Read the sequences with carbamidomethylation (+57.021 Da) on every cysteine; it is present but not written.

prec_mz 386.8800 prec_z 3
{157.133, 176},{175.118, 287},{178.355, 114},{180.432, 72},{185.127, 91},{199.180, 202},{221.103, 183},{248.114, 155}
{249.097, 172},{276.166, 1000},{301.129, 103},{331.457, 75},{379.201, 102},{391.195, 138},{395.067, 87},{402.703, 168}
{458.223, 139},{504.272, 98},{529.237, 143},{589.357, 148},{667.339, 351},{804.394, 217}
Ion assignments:
* 175.118 = y1 +R
* 276.166 = y2 +T
* 391.195 = y3 +D
* 504.272 = y4 +I
* 667.339 = y5 +Y
* 804.394 = y6 +H
* 402.703 = y6++
* 458.223 = y7-NH3++
* 199.180 = a2
* 301.129 = int(HY)
* 529.237 = int(HYID)
Putative IDs:
#1 LLQHYIDTR (prob. 99%)
Modifications: none
Formula: C52H83N15O15
Monoisotopic mass: 1157.6193 Da
Precursor error: -1.0 ppm
Matched intensity: 67%
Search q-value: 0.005
Residues whose order the peaks leave open: L1-Q3

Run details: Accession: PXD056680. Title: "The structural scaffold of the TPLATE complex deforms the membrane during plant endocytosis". Species of origin: Arabidopsis thaliana. The study determines the structure and flexibility of the plant TPLATE endocytic complex by integrative structural approaches including crosslinking mass spectrometry. The proteins had been digested by trypsin.